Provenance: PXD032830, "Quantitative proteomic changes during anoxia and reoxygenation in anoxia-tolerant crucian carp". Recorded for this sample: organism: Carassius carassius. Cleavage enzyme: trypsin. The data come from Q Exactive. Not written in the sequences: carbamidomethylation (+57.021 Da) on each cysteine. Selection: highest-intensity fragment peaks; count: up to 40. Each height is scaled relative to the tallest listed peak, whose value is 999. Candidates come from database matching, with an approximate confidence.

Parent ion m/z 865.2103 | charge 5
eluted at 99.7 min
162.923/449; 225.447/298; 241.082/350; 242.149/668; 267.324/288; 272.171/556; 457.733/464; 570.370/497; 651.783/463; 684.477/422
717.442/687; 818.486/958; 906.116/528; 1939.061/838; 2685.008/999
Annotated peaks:
272.171,y2 +PR
570.370,y5 +GLK
717.442,y6 +F
818.486,y7 +T
242.149,b2 +LQ
Ranked matches:
1. LQFSFSAEHGGSHVSTENESWKEATEEEEQLTFGLKPR (weak, 60%)
Neutral mass: 4321.015 Da